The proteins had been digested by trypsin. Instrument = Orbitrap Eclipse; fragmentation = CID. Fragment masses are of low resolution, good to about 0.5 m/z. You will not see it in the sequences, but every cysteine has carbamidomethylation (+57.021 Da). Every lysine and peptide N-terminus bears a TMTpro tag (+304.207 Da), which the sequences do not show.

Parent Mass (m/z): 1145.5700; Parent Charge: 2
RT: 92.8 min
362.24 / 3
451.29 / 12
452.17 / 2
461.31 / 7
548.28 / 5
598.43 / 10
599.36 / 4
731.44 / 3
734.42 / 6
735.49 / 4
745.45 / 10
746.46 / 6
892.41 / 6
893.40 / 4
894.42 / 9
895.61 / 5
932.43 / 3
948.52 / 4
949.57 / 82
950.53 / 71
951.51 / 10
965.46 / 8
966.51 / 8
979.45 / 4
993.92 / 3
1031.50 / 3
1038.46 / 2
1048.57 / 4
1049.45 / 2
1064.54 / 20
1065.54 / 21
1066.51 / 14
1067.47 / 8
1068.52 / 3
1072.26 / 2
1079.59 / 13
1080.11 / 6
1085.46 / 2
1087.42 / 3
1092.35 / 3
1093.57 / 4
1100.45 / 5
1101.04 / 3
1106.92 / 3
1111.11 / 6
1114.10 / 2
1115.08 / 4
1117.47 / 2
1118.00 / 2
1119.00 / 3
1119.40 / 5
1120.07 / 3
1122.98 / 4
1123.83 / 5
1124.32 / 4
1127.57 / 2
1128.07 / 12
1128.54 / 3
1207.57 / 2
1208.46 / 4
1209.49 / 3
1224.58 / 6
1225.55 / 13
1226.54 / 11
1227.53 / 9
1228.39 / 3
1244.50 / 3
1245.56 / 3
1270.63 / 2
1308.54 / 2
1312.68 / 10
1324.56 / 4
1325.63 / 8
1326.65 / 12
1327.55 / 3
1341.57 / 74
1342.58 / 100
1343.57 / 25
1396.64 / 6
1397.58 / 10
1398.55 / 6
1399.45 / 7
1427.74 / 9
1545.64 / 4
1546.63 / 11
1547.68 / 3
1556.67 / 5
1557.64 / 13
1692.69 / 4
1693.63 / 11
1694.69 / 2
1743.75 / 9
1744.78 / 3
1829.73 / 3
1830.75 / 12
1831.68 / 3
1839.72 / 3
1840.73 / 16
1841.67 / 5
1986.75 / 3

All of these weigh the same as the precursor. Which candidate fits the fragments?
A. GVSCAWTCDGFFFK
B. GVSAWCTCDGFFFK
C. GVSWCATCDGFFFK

Option C. The number of matched b and y ions is 20 for A, 20 for B and 24 for C.

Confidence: 99%
Annotation:
ion	m/z
b1	362.24
y1	451.29
y1 13C	452.17
b2	461.31
b3	548.28
y2	598.43
y2 13C	599.36
b4	734.42
y3	745.45
y3 13C	746.46
y4	892.41
y4 13C	893.40
b5	894.42
b5 13C	895.61
y5-17	932.43
y5	949.57
b6	965.46
b7-18	1048.57
b7-18 13C	1049.45
y6	1064.54
y7-17	1207.57
b8-18	1208.46
b8-18 13C	1209.49
y7	1224.58
y8-17	1308.54
y8	1325.63
b9	1341.57
y9	1396.64
b10	1398.55
b11	1545.64
y10	1556.67
b12	1692.69
y12	1829.73
b13	1839.72